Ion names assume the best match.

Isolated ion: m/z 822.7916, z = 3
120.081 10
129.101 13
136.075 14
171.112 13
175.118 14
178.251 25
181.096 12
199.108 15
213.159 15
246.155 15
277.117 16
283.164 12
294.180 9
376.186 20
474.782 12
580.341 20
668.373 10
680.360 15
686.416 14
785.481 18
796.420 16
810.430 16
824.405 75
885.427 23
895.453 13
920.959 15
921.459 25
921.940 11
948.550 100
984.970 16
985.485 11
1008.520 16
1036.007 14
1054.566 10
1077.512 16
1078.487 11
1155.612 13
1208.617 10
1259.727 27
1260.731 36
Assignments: 175.118 y1; 246.155 y2; 181.096 y3++; 294.180 y5++; 686.416 y6; 785.481 y7; 213.159 b2; 120.081 imm. F
Proposed peptide: VLITDHIEKLENEFVVLLDAR
Probability: 0.90
Theoretical neutral mass: 2465.3530 Da
Mass error: -0.0 ppm
Cleavages seen: 7 of 20
Measured neutral mass: 2465.353 Da
Order taken from the database: V1-L2, I3-F14

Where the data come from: Conditions of this sample: organism: Saccharomyces cerevisiae. The proteins had been digested by trypsin. The technique used to fragment the peptides was HCD.